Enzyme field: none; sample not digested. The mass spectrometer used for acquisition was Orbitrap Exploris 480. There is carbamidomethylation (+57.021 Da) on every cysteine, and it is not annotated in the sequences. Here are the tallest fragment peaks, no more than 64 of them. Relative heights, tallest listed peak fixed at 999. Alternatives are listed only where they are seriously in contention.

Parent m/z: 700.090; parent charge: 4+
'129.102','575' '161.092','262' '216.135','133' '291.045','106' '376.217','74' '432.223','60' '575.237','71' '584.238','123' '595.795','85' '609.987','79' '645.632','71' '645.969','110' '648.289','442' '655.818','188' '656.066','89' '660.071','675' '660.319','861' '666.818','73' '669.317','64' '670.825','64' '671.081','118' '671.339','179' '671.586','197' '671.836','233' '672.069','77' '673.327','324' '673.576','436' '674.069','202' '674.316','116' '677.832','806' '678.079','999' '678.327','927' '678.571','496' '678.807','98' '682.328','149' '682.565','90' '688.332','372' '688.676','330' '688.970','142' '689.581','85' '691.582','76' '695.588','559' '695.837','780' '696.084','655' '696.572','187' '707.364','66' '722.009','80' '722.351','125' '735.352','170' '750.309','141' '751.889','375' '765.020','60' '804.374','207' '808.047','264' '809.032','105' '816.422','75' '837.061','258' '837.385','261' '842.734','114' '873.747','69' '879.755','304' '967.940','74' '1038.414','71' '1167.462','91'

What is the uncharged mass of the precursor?
Applying (m/z − 1.00728) × 4 yields 2796.331 Da.

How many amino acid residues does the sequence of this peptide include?
24 residues in total.

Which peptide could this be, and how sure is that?
- DFDRSECKEKPSKPTEKTEESKAA - 99%

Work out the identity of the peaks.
{"695.837": "precursor-NH3++++", "696.084": "precursor-NH3++++ iso1", "695.588": "precursor-H2O++++", "648.289": "b10++", "751.889": "y14++", "688.332": "b17+++", "879.755": "b22+++", "808.047": "b20+++", "161.092": "y2", "837.061": "b21+++", "804.374": "b13++", "735.352": "y7", "750.309": "b6", "584.238": "b9++", "645.969": "b16+++ iso1", "1167.462": "b9", "595.795": "y11++", "722.009": "b18+++", "967.940": "b16++", "376.217": "y4", "1038.414": "b8", "575.237": "b9-H2O++", "645.632": "b16+++", "765.020": "b19+++", "432.223": "y8++"}